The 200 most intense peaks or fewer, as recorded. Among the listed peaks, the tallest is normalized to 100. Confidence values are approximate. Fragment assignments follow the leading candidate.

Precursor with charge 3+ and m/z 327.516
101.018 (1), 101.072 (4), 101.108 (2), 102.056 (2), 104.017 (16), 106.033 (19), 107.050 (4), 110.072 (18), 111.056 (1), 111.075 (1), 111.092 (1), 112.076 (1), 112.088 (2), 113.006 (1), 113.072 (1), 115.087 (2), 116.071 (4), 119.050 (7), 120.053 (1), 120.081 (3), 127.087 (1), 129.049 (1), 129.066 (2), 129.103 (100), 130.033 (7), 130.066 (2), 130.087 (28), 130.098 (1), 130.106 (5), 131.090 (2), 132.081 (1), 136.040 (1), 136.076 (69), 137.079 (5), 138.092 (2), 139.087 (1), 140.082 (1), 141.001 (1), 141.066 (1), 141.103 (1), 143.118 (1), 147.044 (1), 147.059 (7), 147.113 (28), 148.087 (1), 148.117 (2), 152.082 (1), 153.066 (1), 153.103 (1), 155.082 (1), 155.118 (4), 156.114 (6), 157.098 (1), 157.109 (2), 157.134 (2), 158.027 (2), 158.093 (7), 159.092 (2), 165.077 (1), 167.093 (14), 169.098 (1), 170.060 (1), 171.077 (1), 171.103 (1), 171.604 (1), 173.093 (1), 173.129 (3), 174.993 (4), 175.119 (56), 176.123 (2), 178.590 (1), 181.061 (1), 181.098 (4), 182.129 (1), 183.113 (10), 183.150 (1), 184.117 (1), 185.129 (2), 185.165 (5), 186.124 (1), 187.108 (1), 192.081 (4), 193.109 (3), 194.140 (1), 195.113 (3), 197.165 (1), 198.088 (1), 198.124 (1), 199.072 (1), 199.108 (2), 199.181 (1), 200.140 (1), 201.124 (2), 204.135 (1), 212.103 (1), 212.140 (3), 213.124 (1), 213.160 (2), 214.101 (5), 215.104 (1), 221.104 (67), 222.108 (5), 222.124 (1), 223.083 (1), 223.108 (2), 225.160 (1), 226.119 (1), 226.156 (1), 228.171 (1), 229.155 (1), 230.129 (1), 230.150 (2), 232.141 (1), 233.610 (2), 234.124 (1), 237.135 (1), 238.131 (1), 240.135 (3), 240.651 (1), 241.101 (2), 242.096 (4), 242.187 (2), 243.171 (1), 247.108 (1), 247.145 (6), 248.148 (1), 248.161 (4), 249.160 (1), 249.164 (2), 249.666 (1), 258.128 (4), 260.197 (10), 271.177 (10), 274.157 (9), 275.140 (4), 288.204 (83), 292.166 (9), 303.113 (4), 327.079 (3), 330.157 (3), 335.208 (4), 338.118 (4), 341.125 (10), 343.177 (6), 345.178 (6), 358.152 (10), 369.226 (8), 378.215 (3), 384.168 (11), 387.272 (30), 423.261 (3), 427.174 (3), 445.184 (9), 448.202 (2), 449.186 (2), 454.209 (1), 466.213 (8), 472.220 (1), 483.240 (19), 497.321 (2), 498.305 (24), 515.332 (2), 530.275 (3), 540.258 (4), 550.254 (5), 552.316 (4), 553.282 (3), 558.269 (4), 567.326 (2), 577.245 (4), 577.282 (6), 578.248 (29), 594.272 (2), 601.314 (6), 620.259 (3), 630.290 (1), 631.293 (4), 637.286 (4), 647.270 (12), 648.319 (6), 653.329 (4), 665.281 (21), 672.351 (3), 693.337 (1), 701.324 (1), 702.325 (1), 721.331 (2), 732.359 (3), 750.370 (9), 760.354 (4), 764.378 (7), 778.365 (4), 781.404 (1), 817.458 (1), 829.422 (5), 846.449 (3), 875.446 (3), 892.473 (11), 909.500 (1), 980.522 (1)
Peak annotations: 175.119 = y1 +R, 288.204 = y2 +I, 387.272 = y3 +V, 194.140 = y3^2+, 515.332 = y4 +Q, 292.166 = b2 +KY, 466.213 = b3 +C[Propionamide], 233.610 = b3^2+, 594.272 = b4 +Q, 693.337 = b5 +V, 157.109 = y1-H2O, 158.093 = y1-NH3, 271.177 = y2-NH3, 497.321 = y4-H2O, 498.305 = y4-NH3, 672.351 = y5-NH3, 274.157 = b2-H2O, 275.140 = b2-NH3, 448.202 = b3-H2O, 449.186 = b3-NH3, 577.245 = b4-NH3, 101.108 = a1, 101.072 = immonium Q, 112.088 = immonium R-NH3, 136.076 = immonium Y, 137.079 = immonium Y isotope, 176.123 = y1 isotope
Candidate: KYC[Propionamide]QVIR
Confidence: probable
Mods: propionamide on C3
Formula: C43H73N13O11S
Monoisotopic mass: 979.5273 Da
Share of listed intensity explained: 30%
Backbone bonds with an ion: 5 of 6
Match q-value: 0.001
Taxon: Mus musculus
Observed mass: 979.526 Da
Stretches of unproven order: K1-Y2

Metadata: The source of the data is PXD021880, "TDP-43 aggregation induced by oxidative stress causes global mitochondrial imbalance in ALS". In terms of species, the sample is from Mus musculus. Digestion was done with trypsin. The mass spectrometer used for acquisition was Q Exactive HF. These are deconvoluted peaks, so an ion of higher charge, the precursor included, can appear at its 1+ m/z.